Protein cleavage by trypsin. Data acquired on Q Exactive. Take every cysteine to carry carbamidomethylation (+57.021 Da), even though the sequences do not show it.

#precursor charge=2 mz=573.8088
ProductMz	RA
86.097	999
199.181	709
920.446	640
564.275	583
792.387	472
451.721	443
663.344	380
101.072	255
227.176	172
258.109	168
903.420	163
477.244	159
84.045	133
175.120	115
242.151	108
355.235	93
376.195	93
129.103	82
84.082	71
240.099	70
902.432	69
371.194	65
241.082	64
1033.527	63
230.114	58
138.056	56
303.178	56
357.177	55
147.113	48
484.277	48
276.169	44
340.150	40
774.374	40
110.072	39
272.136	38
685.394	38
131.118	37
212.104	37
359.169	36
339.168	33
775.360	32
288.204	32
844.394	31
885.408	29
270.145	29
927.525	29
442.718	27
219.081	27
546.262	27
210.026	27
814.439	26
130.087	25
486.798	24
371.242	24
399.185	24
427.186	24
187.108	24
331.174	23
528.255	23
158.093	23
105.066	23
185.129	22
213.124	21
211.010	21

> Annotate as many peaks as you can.
imm E-H2O at 84.045; imm L/I at 86.097; imm Q at 101.072; y1-NH3 at 158.093; y1 at 175.120; VS internal at 187.108; a2 at 199.181; b2 at 227.176; QE-CO internal at 230.114; QE-H2O internal at 240.099; IQ internal at 242.151; QE internal at 258.109; y2-NH3 at 272.136; QEV-H2O internal at 339.168; b3 at 355.235; QEV internal at 357.177; y3-NH3 at 359.169; IQE internal at 371.194; y3 at 376.195; y8-H2O²⁺ at 451.721; y4 at 477.244; b4 at 484.277; y5-H2O at 546.262; y5 at 564.275; y6 at 663.344; y7-H2O at 774.374; y7-NH3 at 775.360; y7 at 792.387; y8-H2O at 902.432; y8-NH3 at 903.420; y8 at 920.446; y9 at 1033.527

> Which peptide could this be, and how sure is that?
IIQEVSTSNR (prob. 99%)